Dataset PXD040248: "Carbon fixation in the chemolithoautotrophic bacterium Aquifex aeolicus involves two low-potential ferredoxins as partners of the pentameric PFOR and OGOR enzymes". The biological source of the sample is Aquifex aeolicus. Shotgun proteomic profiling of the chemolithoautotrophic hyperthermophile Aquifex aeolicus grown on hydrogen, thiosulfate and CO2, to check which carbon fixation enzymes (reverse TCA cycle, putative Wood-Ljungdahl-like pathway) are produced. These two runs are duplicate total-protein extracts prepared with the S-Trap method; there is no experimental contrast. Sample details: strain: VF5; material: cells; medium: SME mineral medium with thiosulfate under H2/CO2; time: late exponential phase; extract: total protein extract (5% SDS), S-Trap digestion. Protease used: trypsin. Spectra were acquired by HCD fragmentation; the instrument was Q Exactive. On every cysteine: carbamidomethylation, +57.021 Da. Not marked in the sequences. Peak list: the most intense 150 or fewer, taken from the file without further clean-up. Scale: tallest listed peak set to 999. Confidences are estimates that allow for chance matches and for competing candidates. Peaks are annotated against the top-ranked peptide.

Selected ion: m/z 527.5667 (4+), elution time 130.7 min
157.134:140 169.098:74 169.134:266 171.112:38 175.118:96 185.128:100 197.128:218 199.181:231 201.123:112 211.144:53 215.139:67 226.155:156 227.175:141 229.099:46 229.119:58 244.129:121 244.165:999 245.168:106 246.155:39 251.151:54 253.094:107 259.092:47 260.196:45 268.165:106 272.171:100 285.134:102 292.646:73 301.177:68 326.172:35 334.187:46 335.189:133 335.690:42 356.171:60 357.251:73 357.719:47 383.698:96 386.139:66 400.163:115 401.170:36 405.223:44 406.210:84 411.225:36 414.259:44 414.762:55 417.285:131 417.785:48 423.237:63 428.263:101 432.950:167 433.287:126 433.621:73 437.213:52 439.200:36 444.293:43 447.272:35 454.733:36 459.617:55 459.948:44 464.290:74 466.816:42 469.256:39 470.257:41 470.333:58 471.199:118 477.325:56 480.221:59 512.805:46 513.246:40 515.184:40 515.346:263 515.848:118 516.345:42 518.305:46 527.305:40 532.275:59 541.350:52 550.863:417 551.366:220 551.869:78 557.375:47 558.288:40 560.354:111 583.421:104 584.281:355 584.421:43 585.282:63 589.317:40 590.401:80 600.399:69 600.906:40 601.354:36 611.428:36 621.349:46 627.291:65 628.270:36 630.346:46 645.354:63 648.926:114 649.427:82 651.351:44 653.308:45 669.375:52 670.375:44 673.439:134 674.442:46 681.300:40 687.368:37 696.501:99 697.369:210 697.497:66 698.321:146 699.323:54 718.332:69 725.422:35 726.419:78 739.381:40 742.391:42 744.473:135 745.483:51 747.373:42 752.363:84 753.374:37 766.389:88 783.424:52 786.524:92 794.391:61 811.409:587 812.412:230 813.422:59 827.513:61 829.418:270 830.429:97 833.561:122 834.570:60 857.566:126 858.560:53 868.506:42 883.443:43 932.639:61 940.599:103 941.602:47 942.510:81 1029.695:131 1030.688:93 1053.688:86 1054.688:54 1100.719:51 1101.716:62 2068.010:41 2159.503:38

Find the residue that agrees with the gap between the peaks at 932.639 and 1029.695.
The gap equals 97.056 and corresponds to proline (P), which has a residue mass of 97.053.

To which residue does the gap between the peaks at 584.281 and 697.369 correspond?
A gap of 113.088 fits leucine or isoleucine (L/I), residue mass 113.084.

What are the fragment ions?
- 157.134: a2
- 169.098: internal AP
- 169.134: internal PV-CO
- 171.112: internal VA
- 185.128: b2
- 197.128: internal PV
- 199.181: internal IL-CO
- 201.123: internal DI-CO
- 211.144: internal IP
- 226.155: y2-H2O
- 227.175: internal IL
- 229.119: internal DI
- 244.165: y2
- 245.168: y2 M+1
- 251.151: internal HI
- 253.094: internal HD
- 268.165: internal PVA
- 285.134: internal FH
- 292.646: b5^2+
- 334.187: internal PVH
- 356.171: internal AFH
- 357.251: y3
- 400.163: internal FHD
- 401.170: internal FHD M+1
- 405.223: internal APVH
- 406.210: b7^2+
- 417.285: y7^2+
- 417.785: y7^2+ M+1
- 432.950: y12^3+
- 433.287: y12^3+ M+1
- 433.621: y12^3+ M+2
- 447.272: internal PVHI
- 454.733: b8^2+
- 464.290: internal PVAPV
- 466.816: y8^2+
- 469.256: b4
- 470.333: y4
- 471.199: internal AFHD
- 480.221: internal HDIN
- 513.246: internal FHDI
- 515.346: y9^2+
- 515.848: y9^2+ M+1
- 516.345: y9^2+ M+2
- 550.863: y10^2+
- 551.366: y10^2+ M+1
- 551.869: y10^2+ M+2
- 560.354: internal PVHIL
- 583.421: y5
- 584.281: b5
- 584.421: y5 M+1
- 585.282: b5 M+1
- 600.399: y11^2+
- 600.906: y11^2+ M+1
- 648.926: y12^2+
- 649.427: y12^2+ M+1
- 669.375: a6
- 670.375: a6 M+1
- 673.439: internal PVHILI
- 674.442: internal PVHILI M+1
- 696.501: y6
- 697.369: b6
- 794.391: b7-NH3
- 811.409: b7
- 812.412: b7 M+1
- 813.422: b7 M+2
- 833.561: y7
- 834.570: y7 M+1
- 932.639: y8
- 1029.695: y9
- 1100.719: y10
- 1101.716: y10 M+1

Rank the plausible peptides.
LAFHDINPVAPVHILIIPK
Conf.: 99%
Alternatives: none in contention

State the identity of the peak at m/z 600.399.
The peak at m/z 600.399 belongs to y11^2+, i.e. the last 11 residues (VAPVHILIIPK), charge 2+.